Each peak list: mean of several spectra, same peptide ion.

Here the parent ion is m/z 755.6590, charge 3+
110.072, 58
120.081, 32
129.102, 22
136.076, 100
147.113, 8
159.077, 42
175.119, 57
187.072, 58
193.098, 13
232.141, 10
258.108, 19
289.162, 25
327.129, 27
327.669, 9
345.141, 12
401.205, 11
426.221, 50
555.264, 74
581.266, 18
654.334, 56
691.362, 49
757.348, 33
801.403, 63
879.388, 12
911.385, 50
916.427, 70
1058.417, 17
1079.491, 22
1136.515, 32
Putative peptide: DAASVHGESGM(ox)AGYDFVEHNR - 98%
Formula: C94H137N29O35S
Monoisotopic mass: 2263.9553 Da
Intensity explained: 86%
Backbone bonds with an ion: 15 of 20
Protein: Non-specific ribonucleoside hydrolase RihC (rihC, P22564)
Location: 76-96
Protein's organism: Escherichia coli
Order not fixed by the main ion series: D1-A2, V5-H6, G7-G10
Peak annotations: imm. Y = 136.076, y4 = 555.264, y7 = 916.427, y6 = 801.403, b2 = 187.072, imm. H = 110.072, y1 = 175.119, y5 = 654.334, y3 = 426.221, b10 = 911.385, a2 = 159.077, y9 = 1136.515, imm. F = 120.081, b4-H2O = 327.129, y2 = 289.162, y8 = 1079.491, b3 = 258.108, b6 = 581.266, b11 = 1058.417, b4 = 345.141, y6^2 = 401.205, y5^2 = 327.669

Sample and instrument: The sample derives from Escherichia coli. Fragmented using HCD.